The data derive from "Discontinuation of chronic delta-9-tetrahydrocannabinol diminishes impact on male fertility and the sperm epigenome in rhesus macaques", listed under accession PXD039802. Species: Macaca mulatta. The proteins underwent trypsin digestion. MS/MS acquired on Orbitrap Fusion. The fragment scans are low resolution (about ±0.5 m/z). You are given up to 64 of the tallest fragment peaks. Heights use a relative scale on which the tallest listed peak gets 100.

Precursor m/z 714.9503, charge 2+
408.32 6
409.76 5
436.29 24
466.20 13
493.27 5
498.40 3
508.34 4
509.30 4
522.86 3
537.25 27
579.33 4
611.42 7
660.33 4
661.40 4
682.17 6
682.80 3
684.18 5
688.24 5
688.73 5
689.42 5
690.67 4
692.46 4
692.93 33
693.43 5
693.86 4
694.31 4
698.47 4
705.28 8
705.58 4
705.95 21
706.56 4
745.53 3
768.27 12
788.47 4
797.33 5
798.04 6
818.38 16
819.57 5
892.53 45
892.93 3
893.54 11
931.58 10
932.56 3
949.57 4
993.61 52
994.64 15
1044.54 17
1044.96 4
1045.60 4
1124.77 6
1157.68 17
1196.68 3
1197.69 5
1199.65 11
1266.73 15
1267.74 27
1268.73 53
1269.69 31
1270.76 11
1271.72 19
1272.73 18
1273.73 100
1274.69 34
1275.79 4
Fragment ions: a1 (408.32) | b1 (436.29) | y4 (498.40) | a2 (509.30) | b2 (537.25) | y5 (611.42) | b4 (705.28) | prec-H2O(2+) (705.95) | b5 (818.38) | b5+i (819.57) | y8 (892.53) | b6 (931.58) | b6+i (932.56) | y9 (993.61) | y9+i (994.64) | b7 (1044.54) | b8 (1157.68)
Best candidate: [TMTpro]-MTPALLLLPR (99%)
Mods: a TMTpro tag on the N-terminus | Chemical formula: C60[13C]7H118N14[15N]2O15S | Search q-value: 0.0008 | Protein match: Muellerian-inhibiting factor (AMH, A0A5F8A0I7) | Position in protein: 247-256 | Protein's organism: Macaca mulatta